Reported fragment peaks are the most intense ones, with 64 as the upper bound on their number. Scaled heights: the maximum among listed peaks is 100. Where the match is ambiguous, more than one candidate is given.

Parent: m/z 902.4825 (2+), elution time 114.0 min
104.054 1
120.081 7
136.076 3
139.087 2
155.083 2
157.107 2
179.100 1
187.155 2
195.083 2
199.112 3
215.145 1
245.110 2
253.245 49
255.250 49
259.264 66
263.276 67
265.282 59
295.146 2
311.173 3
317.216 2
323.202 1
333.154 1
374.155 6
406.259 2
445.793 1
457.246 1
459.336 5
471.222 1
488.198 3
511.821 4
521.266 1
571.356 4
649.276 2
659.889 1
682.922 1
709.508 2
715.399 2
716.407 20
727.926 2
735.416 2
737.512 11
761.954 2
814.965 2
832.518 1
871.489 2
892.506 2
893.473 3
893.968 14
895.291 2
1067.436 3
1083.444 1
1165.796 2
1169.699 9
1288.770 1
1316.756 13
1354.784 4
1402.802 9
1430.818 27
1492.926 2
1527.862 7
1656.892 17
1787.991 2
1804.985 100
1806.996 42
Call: (tmtpro)-K(tmtpro)PGMFFNPEE 99%
Molecular formula: C71[13C]14H128N14[15N]4O22S
Calculated monoisotopic mass: 1802.9522 Da
Share of listed intensity explained: 19%
Cleavages seen: 6 of 9
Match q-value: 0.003
Neutral mass: 1802.950 Da
Peak annotations: 374.155 is y_3 | 488.198 is y_4 | 1067.436 is y_9 | 737.512 is b_1 | 1169.699 is b_5 | 1316.756 is b_6 | 1430.818 is b_7 | 1527.862 is b_8 | 1656.892 is b_9 | 709.508 is a_1 | 1288.770 is a_6 | 893.473 is precursor-18^2 | 893.968 is precursor-17^2 | 104.054 is imm(M) | 120.081 is imm(F)

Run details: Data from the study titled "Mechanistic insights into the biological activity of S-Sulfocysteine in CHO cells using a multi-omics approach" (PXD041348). The material is from Cricetulus griseus. Recorded for this sample: run type: fraction series; strain: CHO-K1 GS; material: cells; extract: tryptic peptides, high pH reversed-phase fraction; fraction: fraction 3. Cleavage enzyme: trypsin. MS used: timsTOF Pro.